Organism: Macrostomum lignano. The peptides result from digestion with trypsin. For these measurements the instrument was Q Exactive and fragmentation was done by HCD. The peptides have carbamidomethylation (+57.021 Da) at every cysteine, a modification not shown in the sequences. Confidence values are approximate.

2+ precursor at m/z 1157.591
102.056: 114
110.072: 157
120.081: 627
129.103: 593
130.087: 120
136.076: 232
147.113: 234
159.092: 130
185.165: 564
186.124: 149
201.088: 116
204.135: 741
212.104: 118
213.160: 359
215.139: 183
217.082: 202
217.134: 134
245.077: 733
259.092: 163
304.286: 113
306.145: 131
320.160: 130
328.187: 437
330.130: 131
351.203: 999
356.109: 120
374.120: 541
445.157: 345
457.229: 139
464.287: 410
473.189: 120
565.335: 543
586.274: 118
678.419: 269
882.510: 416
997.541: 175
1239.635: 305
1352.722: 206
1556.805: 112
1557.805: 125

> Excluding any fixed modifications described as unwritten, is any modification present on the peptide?
No, none to report.

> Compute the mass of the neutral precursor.
2313.167 Da, found by subtracting 1.00728 from the m/z and multiplying the difference by 2.

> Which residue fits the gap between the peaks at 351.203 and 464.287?
The gap is 113.084, which matches leucine or isoleucine (L/I), residue mass 113.084.

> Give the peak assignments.
102.056: immonium E, 120.081: immonium F, 129.103: y1-H2O, 130.087: y1-NH3, 147.113: y1, 185.165: a2, 186.124: y2-H2O, 201.088: internal EA, 204.135: y2, 213.160: b2, 215.139: internal LT, 217.082: internal DE-CO, 245.077: internal DE, 259.092: internal EE, 306.145: internal TGF, 328.187: b3, 330.130: internal EEA, 351.203: y3, 356.109: internal DEE-H2O, 374.120: internal DEE, 445.157: internal DEEA, 457.229: b4, 464.287: y4, 473.189: internal VDEE, 565.335: y5, 586.274: b5, 678.419: y6, 882.510: y8, 997.541: y9, 1239.635: y11, 1352.722: y12, 1556.805: y14, 1557.805: y14+i

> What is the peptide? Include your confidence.
LVDEEATGFINQDGFLTLFGK (90%)

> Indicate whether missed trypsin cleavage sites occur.
Zero missed sites.

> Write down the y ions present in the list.
y1, y2, y3, y4, y5, y6, y8, y9, y11, y12 and y14.